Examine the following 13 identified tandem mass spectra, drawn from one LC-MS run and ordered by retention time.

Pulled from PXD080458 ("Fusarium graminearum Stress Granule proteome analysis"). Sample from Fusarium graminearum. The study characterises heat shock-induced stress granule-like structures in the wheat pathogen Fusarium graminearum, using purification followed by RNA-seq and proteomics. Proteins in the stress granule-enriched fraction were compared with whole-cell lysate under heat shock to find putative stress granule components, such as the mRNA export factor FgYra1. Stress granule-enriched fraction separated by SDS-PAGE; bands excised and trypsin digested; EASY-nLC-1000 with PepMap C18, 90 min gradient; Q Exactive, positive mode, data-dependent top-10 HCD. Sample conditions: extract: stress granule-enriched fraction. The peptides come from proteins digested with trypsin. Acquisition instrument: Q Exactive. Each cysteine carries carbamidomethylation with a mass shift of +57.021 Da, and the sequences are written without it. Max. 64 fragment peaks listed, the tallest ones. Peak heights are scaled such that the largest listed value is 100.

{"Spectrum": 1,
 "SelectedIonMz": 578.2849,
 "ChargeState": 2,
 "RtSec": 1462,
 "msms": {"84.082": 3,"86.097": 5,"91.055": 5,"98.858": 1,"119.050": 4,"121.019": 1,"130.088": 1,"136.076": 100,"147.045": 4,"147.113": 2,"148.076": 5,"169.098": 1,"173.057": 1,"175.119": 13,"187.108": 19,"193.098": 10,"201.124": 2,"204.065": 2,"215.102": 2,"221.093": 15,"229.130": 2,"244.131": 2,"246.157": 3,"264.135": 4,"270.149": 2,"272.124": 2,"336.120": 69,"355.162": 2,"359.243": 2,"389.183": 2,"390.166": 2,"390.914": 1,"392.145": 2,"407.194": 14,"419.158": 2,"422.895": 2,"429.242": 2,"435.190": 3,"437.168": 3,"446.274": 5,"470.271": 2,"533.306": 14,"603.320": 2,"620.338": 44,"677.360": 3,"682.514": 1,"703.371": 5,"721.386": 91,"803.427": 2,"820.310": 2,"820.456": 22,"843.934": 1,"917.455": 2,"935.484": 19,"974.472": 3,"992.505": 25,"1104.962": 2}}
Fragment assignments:
- Imm-L/I, 86.097
- Imm-Y, 136.076
- GD internal, 173.057
- y1, 175.119
- DV-CO internal, 187.108
- a2, 193.098
- VT internal, 201.124
- DV internal, 215.102
- b2, 221.093
- y2-NH3, 229.130
- y2, 246.157
- GDV internal, 272.124
- b3, 336.120
- y3, 359.243
- a4, 407.194
- y4-NH3, 429.242
- b4, 435.190
- y4, 446.274
- y5, 533.306
- y6, 620.338
- y7-H2O, 703.371
- y7, 721.386
- y8-NH3, 803.427
- y8, 820.456
- y9, 935.484
- y10, 992.505
Possible identities:
1) YGDVTSSSLAR: 99%
Molecular formula: C48H78N14O19; Cleavages seen: 10 of 10

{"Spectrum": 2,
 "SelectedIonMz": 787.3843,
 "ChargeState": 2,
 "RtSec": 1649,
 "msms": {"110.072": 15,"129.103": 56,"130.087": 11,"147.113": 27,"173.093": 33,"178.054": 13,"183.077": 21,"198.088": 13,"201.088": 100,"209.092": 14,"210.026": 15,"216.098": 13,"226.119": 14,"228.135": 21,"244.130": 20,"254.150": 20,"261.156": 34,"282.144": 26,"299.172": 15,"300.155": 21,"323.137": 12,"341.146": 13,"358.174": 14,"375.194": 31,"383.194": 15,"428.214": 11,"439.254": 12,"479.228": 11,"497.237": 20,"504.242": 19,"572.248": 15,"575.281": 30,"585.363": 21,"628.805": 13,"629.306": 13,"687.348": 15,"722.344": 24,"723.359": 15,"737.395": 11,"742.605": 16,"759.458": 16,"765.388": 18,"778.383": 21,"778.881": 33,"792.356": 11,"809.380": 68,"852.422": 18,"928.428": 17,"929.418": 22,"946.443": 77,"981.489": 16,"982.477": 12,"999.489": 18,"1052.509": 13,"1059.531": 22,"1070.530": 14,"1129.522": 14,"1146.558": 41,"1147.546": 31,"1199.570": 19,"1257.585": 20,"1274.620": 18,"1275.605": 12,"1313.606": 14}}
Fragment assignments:
- Imm-H, 110.072
- y1-H2O, 129.103
- y1-NH3, 130.087
- y1, 147.113
- a2, 173.093
- b2-H2O, 183.077
- QS-H2O internal, 198.088
- b2, 201.088
- QS internal, 216.098
- VQ internal, 228.135
- y2-NH3, 244.130
- y2, 261.156
- b3-H2O, 282.144
- AVQ internal, 299.172
- b3, 300.155
- y3-NH3, 358.174
- y3, 375.194
- b7^2, 383.194
- b4, 428.214
- b5-H2O, 497.237
- y4, 504.242
- y5, 575.281
- y11-H2O^2, 628.805
- y11-NH3^2, 629.306
- y12^2, 687.348
- y6, 722.344
- a7, 737.395
- b7, 765.388
- p-H2O^2, 778.383
- p-NH3^2, 778.881
- y7-NH3, 792.356
- y7, 809.380
- b8, 852.422
- y8-H2O, 928.428
- y8-NH3, 929.418
- y8, 946.443
- b9-H2O, 981.489
- b9-NH3, 982.477
- b9, 999.489
- b10-H2O, 1052.509
- y9, 1059.531
- b10, 1070.530
- y10-NH3, 1129.522
- y10, 1146.558
- b11, 1199.570
- y11-NH3, 1257.585
- y11, 1274.620
- b12, 1313.606
Possible identities:
1) EAVQSLHSFAENNK: 99%
Molecular formula: C67H104N20O24; Cleavages seen: 12 of 13

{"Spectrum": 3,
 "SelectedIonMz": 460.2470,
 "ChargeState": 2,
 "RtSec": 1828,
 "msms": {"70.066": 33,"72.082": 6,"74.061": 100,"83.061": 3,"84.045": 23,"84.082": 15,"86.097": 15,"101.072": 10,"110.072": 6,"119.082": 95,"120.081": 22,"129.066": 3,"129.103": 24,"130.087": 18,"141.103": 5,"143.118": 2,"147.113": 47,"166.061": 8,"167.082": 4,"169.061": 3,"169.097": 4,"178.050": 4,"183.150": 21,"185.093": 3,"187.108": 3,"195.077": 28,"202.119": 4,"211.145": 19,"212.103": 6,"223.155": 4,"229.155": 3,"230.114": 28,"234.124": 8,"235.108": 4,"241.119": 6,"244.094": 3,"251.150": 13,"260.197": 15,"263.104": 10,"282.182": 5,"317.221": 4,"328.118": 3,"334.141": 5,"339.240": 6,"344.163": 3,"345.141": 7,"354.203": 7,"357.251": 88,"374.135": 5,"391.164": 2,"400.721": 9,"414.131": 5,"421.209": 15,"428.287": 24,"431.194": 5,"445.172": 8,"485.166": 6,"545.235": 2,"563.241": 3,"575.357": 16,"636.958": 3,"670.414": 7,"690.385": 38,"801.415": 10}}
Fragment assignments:
- Imm-P, 70.066
- a1, 74.061
- Imm-Q-NH3, 84.045
- Imm-K-NH3, 84.082
- Imm-L/I, 86.097
- Imm-Q, 101.072
- Imm-F, 120.081
- y1-H2O, 129.103
- y1-NH3, 130.087
- AP-CO internal, 141.103
- y1, 147.113
- AP internal, 169.097
- PL-CO internal, 183.150
- a2, 202.119
- PL internal, 211.145
- b2-H2O, 212.103
- b2, 230.114
- DF-CO internal, 235.108
- QD internal, 244.094
- y2, 260.197
- DF internal, 263.104
- APL internal, 282.182
- b3-NH3, 328.118
- DFA internal, 334.141
- y3-H2O, 339.240
- b3, 345.141
- y3, 357.251
- QDF internal, 391.164
- y7-H2O^2, 400.721
- y4, 428.287
- DFAP internal, 431.194
- b5-H2O, 545.235
- y5, 575.357
- y6, 690.385
- y7-NH3, 801.415
Possible identities:
1) TQDFAPLK: 99%
Molecular formula: C42H66N10O13; Cleavages seen: 6 of 7

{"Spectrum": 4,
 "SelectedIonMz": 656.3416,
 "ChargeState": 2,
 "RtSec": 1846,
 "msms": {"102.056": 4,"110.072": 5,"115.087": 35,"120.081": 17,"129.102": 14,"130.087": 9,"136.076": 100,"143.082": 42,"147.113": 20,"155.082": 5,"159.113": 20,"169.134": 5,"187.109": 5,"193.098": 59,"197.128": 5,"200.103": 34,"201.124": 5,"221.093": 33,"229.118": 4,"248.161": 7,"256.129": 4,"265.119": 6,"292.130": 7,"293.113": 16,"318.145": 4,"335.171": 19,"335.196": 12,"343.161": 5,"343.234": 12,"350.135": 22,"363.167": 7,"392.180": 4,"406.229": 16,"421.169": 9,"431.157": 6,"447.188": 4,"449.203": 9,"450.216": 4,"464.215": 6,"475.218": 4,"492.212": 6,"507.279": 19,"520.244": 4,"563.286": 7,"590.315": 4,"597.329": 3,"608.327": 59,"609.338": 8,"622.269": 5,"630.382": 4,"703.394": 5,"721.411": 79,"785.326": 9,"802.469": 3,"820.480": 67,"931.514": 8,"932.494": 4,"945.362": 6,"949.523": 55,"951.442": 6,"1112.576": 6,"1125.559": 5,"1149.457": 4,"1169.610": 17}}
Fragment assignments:
- Imm-E, 102.056
- a2, 115.087
- y1-H2O, 129.102
- y1-NH3, 130.087
- Imm-Y, 136.076
- b2, 143.082
- y1, 147.113
- GY-CO internal, 193.098
- b3, 200.103
- EV-CO internal, 201.124
- GY internal, 221.093
- EV internal, 229.118
- y2, 248.161
- YE-CO internal, 265.119
- AGY internal, 292.130
- YE internal, 293.113
- a4, 335.171
- y3, 335.196
- GYE internal, 350.135
- b4, 363.167
- YEV internal, 392.180
- y4, 406.229
- GYEV internal, 449.203
- a5, 464.215
- b5, 492.212
- y5, 507.279
- y6-H2O, 590.315
- y6, 608.327
- y7-H2O, 703.394
- y7, 721.411
- y8-H2O, 802.469
- y8, 820.480
- y9-H2O, 931.514
- y9-NH3, 932.494
- y9, 949.523
- y10, 1112.576
- y11, 1169.610
Possible identities:
1) AAGYEVITTASTK: 99%
Molecular formula: C57H94N14O21; Cleavages seen: 11 of 12

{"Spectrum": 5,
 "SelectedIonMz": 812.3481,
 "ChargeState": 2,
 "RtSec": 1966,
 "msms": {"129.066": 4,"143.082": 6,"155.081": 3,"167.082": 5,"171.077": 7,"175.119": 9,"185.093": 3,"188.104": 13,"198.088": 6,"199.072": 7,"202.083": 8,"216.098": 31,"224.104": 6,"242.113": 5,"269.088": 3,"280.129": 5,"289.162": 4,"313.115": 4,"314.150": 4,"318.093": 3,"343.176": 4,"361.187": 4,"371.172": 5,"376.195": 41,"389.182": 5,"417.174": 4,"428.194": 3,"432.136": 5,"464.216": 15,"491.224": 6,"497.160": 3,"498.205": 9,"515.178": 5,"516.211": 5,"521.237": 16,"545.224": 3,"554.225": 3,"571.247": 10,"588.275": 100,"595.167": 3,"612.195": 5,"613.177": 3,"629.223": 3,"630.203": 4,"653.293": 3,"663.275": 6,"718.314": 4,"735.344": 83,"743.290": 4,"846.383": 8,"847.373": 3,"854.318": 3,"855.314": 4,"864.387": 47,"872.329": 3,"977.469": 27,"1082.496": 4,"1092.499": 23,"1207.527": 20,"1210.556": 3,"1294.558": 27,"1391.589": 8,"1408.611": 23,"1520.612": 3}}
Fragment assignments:
- y1, 175.119
- a2, 188.104
- b2-H2O, 198.088
- b2-NH3, 199.072
- NS internal, 202.083
- b2, 216.098
- y2, 289.162
- b3-NH3, 313.115
- SDD internal, 318.093
- y3, 376.195
- a4, 389.182
- b4, 417.174
- NSDD internal, 432.136
- y4, 491.224
- b5-NH3, 515.178
- y5-NH3, 571.247
- y5, 588.275
- b6-H2O, 629.223
- b6-NH3, 630.203
- y6-NH3, 718.314
- y6, 735.344
- b7-NH3, 743.290
- y7-H2O, 846.383
- y7, 864.387
- b8-NH3, 872.329
- y8, 977.469
- y9, 1092.499
- y10, 1207.527
- y11, 1294.558
- y12, 1408.611
Possible identities:
1) NTNSDDLEFPDSNR: 99%
Molecular formula: C65H98N20O29; Cleavages seen: 12 of 13

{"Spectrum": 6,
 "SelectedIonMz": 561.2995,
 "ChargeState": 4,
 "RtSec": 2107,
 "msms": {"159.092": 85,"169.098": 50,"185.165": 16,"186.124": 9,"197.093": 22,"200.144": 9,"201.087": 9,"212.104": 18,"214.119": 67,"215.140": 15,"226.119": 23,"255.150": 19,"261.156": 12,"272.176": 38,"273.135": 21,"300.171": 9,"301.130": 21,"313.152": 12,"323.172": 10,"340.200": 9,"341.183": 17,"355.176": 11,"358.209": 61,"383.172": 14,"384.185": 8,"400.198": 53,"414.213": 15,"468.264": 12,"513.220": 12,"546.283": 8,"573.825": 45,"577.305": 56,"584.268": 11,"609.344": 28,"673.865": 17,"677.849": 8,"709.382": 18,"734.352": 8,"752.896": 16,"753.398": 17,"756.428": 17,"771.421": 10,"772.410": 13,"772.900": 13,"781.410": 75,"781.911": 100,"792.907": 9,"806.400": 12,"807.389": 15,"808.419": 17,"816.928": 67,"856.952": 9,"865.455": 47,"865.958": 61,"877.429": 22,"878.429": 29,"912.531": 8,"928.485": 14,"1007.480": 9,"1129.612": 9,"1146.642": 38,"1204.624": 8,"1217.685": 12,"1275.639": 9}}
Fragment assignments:
- Imm-W, 159.092
- PA internal, 169.098
- a2, 186.124
- b2-NH3, 197.093
- AE internal, 201.087
- PN internal, 212.104
- b2, 214.119
- PAG internal, 226.119
- y2, 261.156
- WL-CO internal, 272.176
- NW-CO internal, 273.135
- WL internal, 300.171
- NW internal, 301.130
- TPN internal, 313.152
- y3-H2O, 340.200
- y3-NH3, 341.183
- y3, 358.209
- b3-NH3, 383.172
- b3, 400.198
- NWL internal, 414.213
- WLPA internal, 468.264
- y10^2, 573.825
- y17^3, 577.305
- y11^2, 609.344
- y12^2, 673.865
- y13^2, 709.382
- y14^2, 752.896
- y14^2 13C, 753.398
- y7, 756.428
- y15-H2O^2, 772.410
- y15-NH3^2, 772.900
- y15^2, 781.410
- y15^2 13C, 781.911
- y16-NH3^2, 808.419
- y16^2, 816.928
- y17^2, 865.455
- y17^2 13C, 865.958
- y8, 912.531
- y10-NH3, 1129.612
- y10, 1146.642
- y11, 1217.685
Possible identities:
1) VNWLPAGSAEAPHRPISTPNK: 99%
Molecular formula: C100H156N30O29; Cleavages seen: 14 of 20

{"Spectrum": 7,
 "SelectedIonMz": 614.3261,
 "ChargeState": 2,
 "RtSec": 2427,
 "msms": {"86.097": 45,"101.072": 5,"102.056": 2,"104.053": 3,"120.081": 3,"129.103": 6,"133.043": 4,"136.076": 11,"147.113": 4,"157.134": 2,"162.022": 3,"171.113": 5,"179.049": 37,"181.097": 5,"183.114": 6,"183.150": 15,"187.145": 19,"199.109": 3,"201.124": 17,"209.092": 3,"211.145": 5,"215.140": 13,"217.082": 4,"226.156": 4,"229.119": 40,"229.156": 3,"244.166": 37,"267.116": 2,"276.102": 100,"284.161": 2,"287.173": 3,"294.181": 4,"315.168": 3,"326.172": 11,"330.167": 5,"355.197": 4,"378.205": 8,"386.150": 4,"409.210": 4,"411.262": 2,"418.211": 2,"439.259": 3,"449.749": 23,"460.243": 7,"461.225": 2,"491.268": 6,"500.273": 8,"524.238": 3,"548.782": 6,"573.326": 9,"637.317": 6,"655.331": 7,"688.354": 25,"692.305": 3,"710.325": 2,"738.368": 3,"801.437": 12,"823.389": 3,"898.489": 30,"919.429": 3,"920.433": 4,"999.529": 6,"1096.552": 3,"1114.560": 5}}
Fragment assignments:
- Imm-L/I, 86.097
- Imm-E, 102.056
- y1-H2O, 129.103
- y1, 147.113
- TP-CO internal, 171.113
- TP-H2O internal, 181.097
- PI-CO internal, 183.150
- TP internal, 199.109
- a2, 201.124
- PI internal, 211.145
- DT internal, 217.082
- y2-H2O, 226.156
- b2, 229.119
- y2, 244.166
- PID internal, 326.172
- b3, 330.167
- y3-H2O, 355.197
- b4-H2O, 409.210
- PIDL internal, 439.259
- y8^2, 449.749
- y4, 460.243
- y9-H2O^2, 491.268
- y9^2, 500.273
- y10-H2O^2, 548.782
- y5, 573.326
- b6-H2O, 637.317
- b6, 655.331
- y6, 688.354
- y7, 801.437
- y8, 898.489
- y9, 999.529
- y10-H2O, 1096.552
- y10, 1114.560
Possible identities:
1) LDTPIDLSEPK: 99%
Molecular formula: C54H90N12O20; Cleavages seen: 9 of 10

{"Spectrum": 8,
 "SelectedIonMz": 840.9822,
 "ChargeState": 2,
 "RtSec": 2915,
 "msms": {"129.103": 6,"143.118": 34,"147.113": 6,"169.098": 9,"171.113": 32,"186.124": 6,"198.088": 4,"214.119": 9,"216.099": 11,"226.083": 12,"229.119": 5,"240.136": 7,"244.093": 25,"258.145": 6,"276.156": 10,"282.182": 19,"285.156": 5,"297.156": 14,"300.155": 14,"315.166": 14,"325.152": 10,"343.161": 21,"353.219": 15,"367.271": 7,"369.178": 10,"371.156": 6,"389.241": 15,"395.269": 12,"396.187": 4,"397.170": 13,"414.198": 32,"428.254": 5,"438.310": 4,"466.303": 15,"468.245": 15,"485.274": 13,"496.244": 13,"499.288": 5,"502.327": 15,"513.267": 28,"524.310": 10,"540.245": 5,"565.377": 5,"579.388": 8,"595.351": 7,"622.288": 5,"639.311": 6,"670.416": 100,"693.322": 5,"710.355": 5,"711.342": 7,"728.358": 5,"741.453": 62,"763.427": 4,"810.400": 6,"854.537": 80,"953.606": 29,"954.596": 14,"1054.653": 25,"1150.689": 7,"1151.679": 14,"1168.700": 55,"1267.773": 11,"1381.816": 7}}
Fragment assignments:
- y1-H2O, 129.103
- a2, 143.118
- y1, 147.113
- AP internal, 169.098
- b2, 171.113
- NV-CO internal, 186.124
- NT-H2O internal, 198.088
- NV internal, 214.119
- NT internal, 216.099
- EN-H2O internal, 226.083
- VE internal, 229.119
- APA internal, 240.136
- EN internal, 244.093
- y2-H2O, 258.145
- y2, 276.156
- IAP internal, 282.182
- VNT-H2O internal, 297.156
- b3, 300.155
- VNT internal, 315.166
- VEN-H2O internal, 325.152
- VEN internal, 343.161
- IAPA internal, 353.219
- y3, 389.241
- PALI internal, 395.269
- b4-H2O, 396.187
- b4-NH3, 397.170
- b4, 414.198
- NTVI internal, 428.254
- a5, 485.274
- b5-NH3, 496.244
- y4, 502.327
- b5, 513.267
- PALIE internal, 524.310
- y6, 670.416
- b7-H2O, 710.355
- b7, 728.358
- y7, 741.453
- b8-NH3, 810.400
- y8, 854.537
- y9, 953.606
- y10, 1054.653
- y11-H2O, 1150.689
- y11-NH3, 1151.679
- y11, 1168.700
- y12, 1267.773
- y13, 1381.816
Possible identities:
1) AVENVNTVIAPALIEK: 99%
Molecular formula: C75H129N19O24; Cleavages seen: 13 of 15

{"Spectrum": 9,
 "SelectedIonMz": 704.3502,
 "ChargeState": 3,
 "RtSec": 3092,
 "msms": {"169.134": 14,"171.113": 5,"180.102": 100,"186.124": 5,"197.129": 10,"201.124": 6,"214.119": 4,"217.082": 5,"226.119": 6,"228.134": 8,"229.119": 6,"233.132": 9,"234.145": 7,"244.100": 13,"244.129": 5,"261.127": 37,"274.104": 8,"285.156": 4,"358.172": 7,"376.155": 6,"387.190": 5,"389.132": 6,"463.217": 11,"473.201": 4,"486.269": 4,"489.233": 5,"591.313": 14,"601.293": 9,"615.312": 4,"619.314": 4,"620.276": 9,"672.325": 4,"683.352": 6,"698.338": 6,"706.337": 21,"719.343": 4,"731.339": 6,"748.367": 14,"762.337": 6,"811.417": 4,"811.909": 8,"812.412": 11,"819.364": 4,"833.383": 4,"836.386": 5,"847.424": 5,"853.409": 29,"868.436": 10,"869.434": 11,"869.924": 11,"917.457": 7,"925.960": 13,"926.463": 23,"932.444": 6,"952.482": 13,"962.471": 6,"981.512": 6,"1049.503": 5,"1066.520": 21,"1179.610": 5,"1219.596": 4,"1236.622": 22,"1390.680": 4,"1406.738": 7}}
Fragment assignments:
- GL internal, 171.113
- NV-CO internal, 186.124
- b2-CH4SO, 197.129
- LD-CO internal, 201.124
- NV internal, 214.119
- SE internal, 217.082
- LN internal, 228.134
- LD internal, 229.119
- a2, 233.132
- y2, 234.145
- DK internal, 244.129
- b2, 261.127
- SEG internal, 274.104
- GLN internal, 285.156
- DKN internal, 358.172
- M(+15.99)LD internal, 376.155
- SEGL internal, 387.190
- DSEG internal, 389.132
- y4, 463.217
- DKND internal, 473.201
- KNDK internal, 486.269
- b4, 489.233
- y5, 591.313
- p-H2O^3, 698.338
- y6, 706.337
- b7, 762.337
- y15^2, 811.909
- y15^2 13C, 812.412
- y7-NH3, 836.386
- y7, 853.409
- y16^2, 869.434
- y17-NH3^2, 917.457
- y17^2, 925.960
- y17^2 13C, 926.463
- b9, 932.444
- y8, 952.482
- y9-NH3, 1049.503
- y9, 1066.520
- y10, 1179.610
- y11-NH3, 1219.596
- y11, 1236.622
- y13, 1406.738
Possible identities:
1) LM(+15.99)LDSEGLGLNVFDKNDKS: 99%
Molecular formula: C90H147N23O33S; Cleavages seen: 14 of 18

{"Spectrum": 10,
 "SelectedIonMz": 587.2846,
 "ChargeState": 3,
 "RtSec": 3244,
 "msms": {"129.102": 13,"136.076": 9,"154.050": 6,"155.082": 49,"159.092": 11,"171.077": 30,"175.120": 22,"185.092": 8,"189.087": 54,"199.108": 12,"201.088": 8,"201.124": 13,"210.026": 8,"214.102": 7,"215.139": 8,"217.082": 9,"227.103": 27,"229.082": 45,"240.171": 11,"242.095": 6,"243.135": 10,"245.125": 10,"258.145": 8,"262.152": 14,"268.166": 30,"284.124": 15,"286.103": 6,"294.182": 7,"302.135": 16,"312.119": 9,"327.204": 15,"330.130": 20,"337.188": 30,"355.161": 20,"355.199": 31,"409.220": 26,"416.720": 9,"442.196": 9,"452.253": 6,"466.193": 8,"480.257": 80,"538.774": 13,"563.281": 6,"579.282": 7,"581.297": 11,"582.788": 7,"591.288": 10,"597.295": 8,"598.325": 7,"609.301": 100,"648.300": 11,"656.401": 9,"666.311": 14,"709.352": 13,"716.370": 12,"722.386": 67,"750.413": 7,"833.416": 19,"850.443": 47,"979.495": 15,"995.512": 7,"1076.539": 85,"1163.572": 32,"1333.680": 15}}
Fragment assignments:
- PG internal, 155.082
- y1, 175.120
- SP internal, 185.092
- DT-CO internal, 189.087
- TP internal, 199.108
- a2, 201.088
- LS internal, 201.124
- LE-CO internal, 215.139
- DT internal, 217.082
- PE internal, 227.103
- b2, 229.082
- LE internal, 243.135
- y2-NH3, 245.125
- GLS internal, 258.145
- y2, 262.152
- PGL internal, 268.166
- a3, 302.135
- b3-H2O, 312.119
- b3, 330.130
- PEQ internal, 355.161
- PGLS internal, 355.199
- y3, 409.220
- y7-H2O^2, 416.720
- SPEQ internal, 442.196
- PGLSP internal, 452.253
- b5-H2O, 466.193
- y4, 480.257
- y9^2, 538.774
- b6-H2O, 579.282
- PGLSPE internal, 581.297
- y5-H2O, 591.288
- b6, 597.295
- y5, 609.301
- b7-H2O, 666.311
- y6, 722.386
- y7-NH3, 833.416
- y7, 850.443
- y8, 979.495
- y9, 1076.539
- y10, 1163.572
- y12, 1333.680
Possible identities:
1) (+42.01)-ADTPGLSPEQLEAFSR: 90%
Molecular formula: C76H118N20O28; Cleavages seen: 13 of 15

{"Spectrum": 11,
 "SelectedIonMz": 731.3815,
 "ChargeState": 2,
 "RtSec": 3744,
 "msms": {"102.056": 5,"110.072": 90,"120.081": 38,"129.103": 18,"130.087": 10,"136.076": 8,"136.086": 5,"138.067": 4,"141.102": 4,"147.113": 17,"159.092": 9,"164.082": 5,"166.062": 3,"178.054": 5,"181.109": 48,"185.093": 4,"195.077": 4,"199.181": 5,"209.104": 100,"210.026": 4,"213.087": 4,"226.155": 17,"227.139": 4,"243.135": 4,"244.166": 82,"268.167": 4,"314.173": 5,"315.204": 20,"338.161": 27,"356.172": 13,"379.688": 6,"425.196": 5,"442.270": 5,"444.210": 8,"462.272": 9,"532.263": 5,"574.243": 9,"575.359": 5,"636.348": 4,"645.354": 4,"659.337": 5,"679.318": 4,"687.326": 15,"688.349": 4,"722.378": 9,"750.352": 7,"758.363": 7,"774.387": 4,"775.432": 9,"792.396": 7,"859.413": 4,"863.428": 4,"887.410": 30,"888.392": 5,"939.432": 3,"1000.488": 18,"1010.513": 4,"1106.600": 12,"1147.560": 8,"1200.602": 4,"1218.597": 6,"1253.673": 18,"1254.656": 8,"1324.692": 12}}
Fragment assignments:
- Imm-E, 102.056
- Imm-H, 110.072
- Imm-F, 120.081
- y1-H2O, 129.103
- y1-NH3, 130.087
- y1, 147.113
- a2, 181.109
- b2, 209.104
- y2-H2O, 226.155
- y2-NH3, 227.139
- EL internal, 243.135
- y2, 244.166
- IAE internal, 314.173
- y3, 315.204
- b3-H2O, 338.161
- b3, 356.172
- b7^2, 379.688
- b4-H2O, 425.196
- b8^2, 444.210
- y4, 462.272
- b5, 574.243
- y5, 575.359
- a6, 659.337
- b6, 687.326
- p-H2O^2, 722.378
- b7, 758.363
- y7, 775.432
- a8, 859.413
- b8, 887.410
- b9, 1000.488
- y10, 1106.600
- b10, 1147.560
- b11-H2O, 1200.602
- b11, 1218.597
- y11, 1253.673
- y12, 1324.692
Possible identities:
1) HAFSMIAELFAPK: 99%
Molecular formula: C69H104N16O17S; Cleavages seen: 11 of 12

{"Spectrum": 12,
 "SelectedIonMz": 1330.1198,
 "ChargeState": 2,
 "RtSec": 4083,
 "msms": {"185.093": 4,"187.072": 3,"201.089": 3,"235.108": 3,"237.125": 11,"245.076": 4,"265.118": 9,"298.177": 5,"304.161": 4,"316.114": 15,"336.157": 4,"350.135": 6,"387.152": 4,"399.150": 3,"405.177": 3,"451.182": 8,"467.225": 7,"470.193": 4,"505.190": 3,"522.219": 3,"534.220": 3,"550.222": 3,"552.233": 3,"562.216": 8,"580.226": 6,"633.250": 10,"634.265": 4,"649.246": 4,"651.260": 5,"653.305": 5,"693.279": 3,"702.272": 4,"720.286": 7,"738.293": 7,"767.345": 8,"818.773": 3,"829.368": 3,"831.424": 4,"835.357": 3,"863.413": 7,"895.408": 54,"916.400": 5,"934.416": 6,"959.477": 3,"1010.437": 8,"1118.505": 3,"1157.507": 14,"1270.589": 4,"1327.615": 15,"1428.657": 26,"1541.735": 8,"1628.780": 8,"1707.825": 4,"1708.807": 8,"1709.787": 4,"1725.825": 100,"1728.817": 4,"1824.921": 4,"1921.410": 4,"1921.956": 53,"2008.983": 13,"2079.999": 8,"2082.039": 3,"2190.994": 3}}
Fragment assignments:
- SP internal, 185.093
- AD internal, 187.072
- EA internal, 201.089
- YA internal, 235.108
- a2, 237.125
- DE internal, 245.076
- b2, 265.118
- PSI internal, 298.177
- y2, 304.161
- ADE internal, 316.114
- b3, 336.157
- YAD internal, 350.135
- ADEA internal, 387.152
- b4, 451.182
- y3, 467.225
- a5, 552.233
- b5-H2O, 562.216
- b5, 580.226
- b6-H2O, 633.250
- b6, 651.260
- y4, 653.305
- b7-H2O, 720.286
- b7, 738.293
- y5, 767.345
- b8, 835.357
- y15^2, 863.413
- y7, 895.408
- b9-H2O, 916.400
- b9, 934.416
- y8, 1010.437
- b11, 1118.505
- y9, 1157.507
- y10, 1270.589
- y11, 1327.615
- y12, 1428.657
- y13, 1541.735
- y14, 1628.780
- y15-H2O, 1707.825
- y15-NH3, 1708.807
- y15, 1725.825
- y16, 1824.921
- y17, 1921.956
- y18, 2008.983
- y19, 2079.999
Possible identities:
1) TYADEASPVPSITGLFDGANWYER: 99%
Molecular formula: C120H171N29O40; Cleavages seen: 20 of 23

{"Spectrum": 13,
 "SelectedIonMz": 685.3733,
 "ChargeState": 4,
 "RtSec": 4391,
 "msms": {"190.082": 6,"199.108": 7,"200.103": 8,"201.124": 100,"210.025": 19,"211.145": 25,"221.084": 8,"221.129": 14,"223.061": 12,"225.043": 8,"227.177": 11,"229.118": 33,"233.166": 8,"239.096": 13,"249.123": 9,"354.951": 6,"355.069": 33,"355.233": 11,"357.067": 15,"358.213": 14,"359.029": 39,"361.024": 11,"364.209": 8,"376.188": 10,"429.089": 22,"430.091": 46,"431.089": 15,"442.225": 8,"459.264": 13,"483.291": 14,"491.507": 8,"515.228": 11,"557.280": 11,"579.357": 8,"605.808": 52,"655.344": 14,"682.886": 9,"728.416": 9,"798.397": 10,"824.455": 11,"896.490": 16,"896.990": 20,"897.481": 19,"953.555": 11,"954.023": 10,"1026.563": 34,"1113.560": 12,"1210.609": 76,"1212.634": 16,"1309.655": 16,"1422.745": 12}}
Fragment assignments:
- TP internal, 199.108
- AQ internal, 200.103
- a2, 201.124
- PL internal, 211.145
- FT-CO internal, 221.129
- LL internal, 227.177
- b2, 229.118
- FT internal, 249.123
- QLL internal, 355.233
- PLF internal, 358.213
- b3, 376.188
- IFTP internal, 459.264
- y9^2, 557.280
- y10^2, 605.808
- y11^2, 655.344
- y16^2, 896.490
- y16^2 13C, 896.990
- y18^2, 1026.563
- y9, 1113.560
- y10, 1210.609
- y11, 1309.655
- y12, 1422.745
Possible identities:
1) DIFTPLFLGAQLLVPSKEDIQHEK: 90%
Molecular formula: C127H200N30O37; Cleavages seen: 8 of 23